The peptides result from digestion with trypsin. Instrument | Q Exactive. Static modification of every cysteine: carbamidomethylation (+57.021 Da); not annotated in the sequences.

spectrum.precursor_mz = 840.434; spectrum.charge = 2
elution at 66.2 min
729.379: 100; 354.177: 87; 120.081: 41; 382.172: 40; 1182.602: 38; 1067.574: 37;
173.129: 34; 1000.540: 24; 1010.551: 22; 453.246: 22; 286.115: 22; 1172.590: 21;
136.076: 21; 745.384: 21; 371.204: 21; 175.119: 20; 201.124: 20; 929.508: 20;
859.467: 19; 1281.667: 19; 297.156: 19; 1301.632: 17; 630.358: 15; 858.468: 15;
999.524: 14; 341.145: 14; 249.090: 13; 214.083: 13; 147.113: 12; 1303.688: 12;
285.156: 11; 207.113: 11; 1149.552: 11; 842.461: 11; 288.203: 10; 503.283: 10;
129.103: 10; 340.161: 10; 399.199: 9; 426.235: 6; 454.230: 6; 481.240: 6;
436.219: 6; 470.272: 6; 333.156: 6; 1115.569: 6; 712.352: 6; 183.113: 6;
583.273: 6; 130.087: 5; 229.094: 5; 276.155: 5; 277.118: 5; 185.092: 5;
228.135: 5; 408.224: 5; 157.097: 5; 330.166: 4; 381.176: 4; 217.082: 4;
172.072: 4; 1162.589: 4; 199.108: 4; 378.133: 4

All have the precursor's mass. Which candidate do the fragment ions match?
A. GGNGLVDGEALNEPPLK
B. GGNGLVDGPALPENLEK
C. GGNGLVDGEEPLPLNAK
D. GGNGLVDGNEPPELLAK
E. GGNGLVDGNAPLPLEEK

Final answer: B, GGNGLVDGPALPENLEK. Count of matched b and y ions: 8 for A, 12 for B, 8 for C, 8 for D and 10 for E.

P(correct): 99%
Labelled peaks:
  129.10 y1-H2O
  130.09 y1-NH3
  147.11 y1
  229.09 b3
  276.16 y2
  285.16 int. NGL
  286.12 b4
  341.15 int. PEN
  371.20 a5
  382.17 b5-NH3
  399.20 b5
  454.23 int. LPEN
  481.24 b6-NH3
  503.28 y4
  583.27 int. PENLE
  712.35 y6-NH3
  729.38 y6
  842.46 y7
  1010.55 y9
  1067.57 y10
  1182.60 y11
  1281.67 y12